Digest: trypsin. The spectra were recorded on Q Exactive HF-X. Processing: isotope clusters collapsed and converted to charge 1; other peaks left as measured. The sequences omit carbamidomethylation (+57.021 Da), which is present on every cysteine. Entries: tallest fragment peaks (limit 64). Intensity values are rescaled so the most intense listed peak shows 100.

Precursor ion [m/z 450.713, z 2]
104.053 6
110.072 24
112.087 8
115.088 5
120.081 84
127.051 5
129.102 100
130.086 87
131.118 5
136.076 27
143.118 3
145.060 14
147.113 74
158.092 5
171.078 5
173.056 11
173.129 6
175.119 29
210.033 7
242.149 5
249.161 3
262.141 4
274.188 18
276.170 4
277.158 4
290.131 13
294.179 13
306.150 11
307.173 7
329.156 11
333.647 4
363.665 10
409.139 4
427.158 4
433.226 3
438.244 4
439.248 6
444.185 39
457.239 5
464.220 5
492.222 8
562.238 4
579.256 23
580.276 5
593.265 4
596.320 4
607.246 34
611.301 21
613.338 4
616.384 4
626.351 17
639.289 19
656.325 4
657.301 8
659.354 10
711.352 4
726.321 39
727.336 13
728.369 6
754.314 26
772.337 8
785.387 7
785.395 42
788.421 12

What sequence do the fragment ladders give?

A neutral mass of 899.411 Da follows from the precursor at m/z 450.713 with charge 2+.

y fragments, read from the C-terminus, starting with one water and one proton (19.018):
y1 147.113: +128.095 = K
y2 294.179: +147.066 = F
y3 457.239: +163.060 = Y
y4 613.338: +156.099 = R
y5 728.369: +115.031 = D
y6 785.395: +57.026 = G
Intact peptide (MH+) less the final y ion: 115.02 = possibly D

b ladder, starting at 1.007 for a proton, read from the N-terminus:
b2 173.056: +172.049 = possibly D + G (order not shown)
b4 444.185: +271.129 = possibly D + R (order not shown)
b5 607.246: +163.061 = Y
b6 754.314: +147.068 = F
Mass difference, last b ion to MH+ minus H2O: 128.09 = K

These singly charged ions give only part of the sequence: [gap 115.02]GDRYFK.

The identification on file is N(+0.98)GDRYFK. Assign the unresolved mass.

N(+0.98) weighs 115.027, for the gap of 115.02.
Whole peptide: calculated 899.414 Da, measured 899.411.

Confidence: 0.99
Peak assignments:
129.102	y_1-H2O
130.086	y_1-NH3
120.081	imm(F)
147.113	y_1
785.395	y_6
444.185	b_4
726.321	a_6
607.246	b_5
136.076	imm(Y)
754.314	b_6
145.060	a_2
294.179	y_2
329.156	internal GDR
173.056	b_2
492.222	internal GDRY
112.087	imm(R-NH3)
307.173	y_4^2+
728.369	y_5
457.239	y_3
277.158	y_2-NH3
711.352	y_5-NH3
613.338	y_4
596.320	y_4-NH3
276.170	y_2-H2O
427.158	b_4-NH3